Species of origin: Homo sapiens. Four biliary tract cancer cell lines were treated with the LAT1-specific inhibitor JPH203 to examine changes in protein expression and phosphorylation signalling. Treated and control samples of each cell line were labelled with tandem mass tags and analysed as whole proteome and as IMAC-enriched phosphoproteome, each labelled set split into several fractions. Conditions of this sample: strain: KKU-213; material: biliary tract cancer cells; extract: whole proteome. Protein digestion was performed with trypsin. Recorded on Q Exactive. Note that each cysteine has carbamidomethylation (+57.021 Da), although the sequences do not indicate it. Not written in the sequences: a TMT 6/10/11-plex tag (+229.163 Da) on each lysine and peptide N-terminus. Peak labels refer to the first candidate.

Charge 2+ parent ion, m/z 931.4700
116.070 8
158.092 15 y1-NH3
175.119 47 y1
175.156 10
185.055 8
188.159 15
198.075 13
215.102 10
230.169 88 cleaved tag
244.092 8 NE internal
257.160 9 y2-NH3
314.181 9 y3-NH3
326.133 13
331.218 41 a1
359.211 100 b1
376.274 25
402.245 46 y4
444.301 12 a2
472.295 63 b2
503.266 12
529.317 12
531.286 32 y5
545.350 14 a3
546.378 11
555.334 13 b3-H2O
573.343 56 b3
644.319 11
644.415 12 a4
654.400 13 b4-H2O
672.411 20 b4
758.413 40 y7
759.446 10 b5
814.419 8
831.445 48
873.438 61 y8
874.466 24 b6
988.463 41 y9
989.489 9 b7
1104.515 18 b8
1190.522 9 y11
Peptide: ELTVSN[Deamidated]N[Deamidated]DINEAGVR, probability 99%
Modified residues: deamidation on N6 and deamidation on N7 | Monoisotopic mass: 1860.9268 Da | Intensity explained: 80% | Protein's organism: Homo sapiens